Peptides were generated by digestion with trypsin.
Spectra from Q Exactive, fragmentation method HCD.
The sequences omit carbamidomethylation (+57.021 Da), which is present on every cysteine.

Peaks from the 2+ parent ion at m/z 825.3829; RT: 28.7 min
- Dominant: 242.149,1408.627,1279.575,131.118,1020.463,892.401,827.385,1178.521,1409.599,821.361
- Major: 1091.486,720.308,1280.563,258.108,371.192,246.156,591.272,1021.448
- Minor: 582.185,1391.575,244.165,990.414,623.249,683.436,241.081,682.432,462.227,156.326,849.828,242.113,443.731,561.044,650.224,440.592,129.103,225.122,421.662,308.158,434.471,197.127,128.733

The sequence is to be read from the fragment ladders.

Taking the precursor at m/z 825.3829 with its charge of 2+, we get a neutral mass of 1648.751 Da.

y fragments, read from the C-terminus, starting with one water and one proton (19.018):
y2 246.156: +227.138 = possibly A + R, or L/I + N, or Q + V (order not shown)
y4 462.227: +216.071 = possibly D + T, or E + S (order not shown)
y5 591.272: +129.045 = E
y6 720.308: +129.036 = E
y7 821.361: +101.053 = T
y8 892.401: +71.040 = A
y9 1020.463: +128.062 = Q
y10 1091.486: +71.023 = A
y11 1178.521: +87.035 = S
y12 1279.575: +101.054 = T
y13 1408.627: +129.052 = E
The whole peptide (MH+) lies 241.13 above the last y ion, matching possibly L/I + Q (order not shown)

b fragments, read from the N-terminus, starting with one proton (1.007):
b2 242.149: +241.142 = possibly L/I + Q (order not shown)
b3 371.192: +129.043 = E

Reading, N- to C-terminus: {241.142}ETSAQATEE{216.071}{227.138} (unresolved stretches are given as masses).

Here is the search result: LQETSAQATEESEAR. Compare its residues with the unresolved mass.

LQ accounts for the 241.142 gap (calc. 241.143).
SE accounts for the 216.071 gap (calc. 216.075).
AR accounts for the 227.138 gap (calc. 227.138).
Peptide mass: 1648.754 Da (calculated).

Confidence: high
Ions assigned: 225.122 b2-NH3; 242.149 b2; 246.156 y2; 258.108 internal-QE; 371.192 b3; 462.227 y4; 591.272 y5; 720.308 y6; 821.361 y7; 892.401 y8; 1020.463 y9; 1091.486 y10; 1178.521 y11; 1279.575 y12; 1391.575 y13-NH3; 1408.627 y13